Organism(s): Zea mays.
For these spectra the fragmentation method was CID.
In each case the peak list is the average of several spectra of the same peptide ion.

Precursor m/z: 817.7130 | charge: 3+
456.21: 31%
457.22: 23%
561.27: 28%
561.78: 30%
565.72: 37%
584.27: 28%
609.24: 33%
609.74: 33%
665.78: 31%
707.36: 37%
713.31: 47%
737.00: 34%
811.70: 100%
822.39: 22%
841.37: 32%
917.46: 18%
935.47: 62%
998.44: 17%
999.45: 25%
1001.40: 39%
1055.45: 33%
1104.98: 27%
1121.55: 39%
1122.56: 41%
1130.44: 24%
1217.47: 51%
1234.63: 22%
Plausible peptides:
  EIVDHIDLWLSEC[Carbamidomethyl]QEQGHDK, 99%
Modifications: carbamidomethylation on C13; Molecular formula: C105H159N29O37S; Explained intensity: 97%
What each peak is: 456.21 -> y4 | 457.22 -> b4 | 561.27 -> b9 2+ | 561.78 -> b9 2+ 13C | 565.72 -> y9 2+ | 584.27 -> y5 | 609.24 -> y10 2+ | 609.74 -> y10 2+ 13C | 665.78 -> y11 2+ | 707.36 -> b6 | 713.31 -> y6 | 737.00 -> y18 3+ | 811.70 -> prec-H2O 3+ | 822.39 -> b7 | 841.37 -> y7 | 917.46 -> b8-H2O | 935.47 -> b8 | 998.44 -> b16 2+ | 1001.40 -> y8 | 1055.45 -> y17 2+ | 1104.98 -> y18 2+ | 1121.55 -> b9 | 1122.56 -> b9 13C | 1130.44 -> y9 | 1217.47 -> y10 | 1234.63 -> b10